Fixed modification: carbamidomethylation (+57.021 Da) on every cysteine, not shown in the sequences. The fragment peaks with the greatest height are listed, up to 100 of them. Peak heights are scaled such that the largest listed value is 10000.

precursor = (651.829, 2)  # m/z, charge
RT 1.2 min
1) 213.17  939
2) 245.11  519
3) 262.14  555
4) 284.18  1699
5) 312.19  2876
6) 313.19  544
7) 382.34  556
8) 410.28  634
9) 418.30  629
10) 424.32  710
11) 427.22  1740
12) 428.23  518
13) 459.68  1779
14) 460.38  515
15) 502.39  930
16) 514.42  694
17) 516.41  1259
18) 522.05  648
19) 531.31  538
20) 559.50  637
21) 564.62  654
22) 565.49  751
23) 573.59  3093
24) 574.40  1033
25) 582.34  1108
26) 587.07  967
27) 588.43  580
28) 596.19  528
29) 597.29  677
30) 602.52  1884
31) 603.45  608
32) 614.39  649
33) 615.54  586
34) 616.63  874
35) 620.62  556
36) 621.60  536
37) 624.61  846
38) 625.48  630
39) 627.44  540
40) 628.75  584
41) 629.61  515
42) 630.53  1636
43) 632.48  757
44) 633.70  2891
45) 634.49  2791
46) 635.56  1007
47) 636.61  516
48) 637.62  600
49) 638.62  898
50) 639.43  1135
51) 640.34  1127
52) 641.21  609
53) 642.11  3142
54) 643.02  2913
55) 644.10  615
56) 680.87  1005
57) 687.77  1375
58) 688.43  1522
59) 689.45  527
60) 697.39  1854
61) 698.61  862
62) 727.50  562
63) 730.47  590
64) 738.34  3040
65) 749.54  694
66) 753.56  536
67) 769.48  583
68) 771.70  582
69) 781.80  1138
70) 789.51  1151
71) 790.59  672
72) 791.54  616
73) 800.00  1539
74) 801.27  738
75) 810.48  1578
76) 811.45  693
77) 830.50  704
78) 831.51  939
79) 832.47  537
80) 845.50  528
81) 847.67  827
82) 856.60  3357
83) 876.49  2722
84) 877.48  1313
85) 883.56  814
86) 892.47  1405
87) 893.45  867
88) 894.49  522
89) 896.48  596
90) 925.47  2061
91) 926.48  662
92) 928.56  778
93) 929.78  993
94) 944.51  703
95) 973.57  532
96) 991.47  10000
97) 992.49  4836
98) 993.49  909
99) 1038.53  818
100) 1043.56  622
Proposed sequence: (+26.02)-VWDSTDALELK 70%
Observed mass: 1301.643 Da
Interpreted peaks: 991.47 is y9 | 992.49 is y9+i | 573.59 is y5 | 312.19 is b2 | 876.49 is y8 | 427.22 is b3 | 284.18 is a2 | 688.43 is y6 | 877.48 is y8+i | 789.51 is y7 | 574.40 is y5+i | 502.39 is y4 | 801.27 is b7 | 597.29 is b5-H2O | 790.59 is y7+i | 1043.56 is b9 | 896.48 is b8-H2O | 730.47 is b6 | 973.57 is y9-H2O | 689.45 is y6+i | 428.23 is b3+i

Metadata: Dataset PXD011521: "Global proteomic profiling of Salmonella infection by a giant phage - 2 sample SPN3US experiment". Peptides were produced with trypsin as the protease. MS/MS acquired on LTQ Orbitrap Velos. MS2 resolution: low (0.5 m/z tolerance).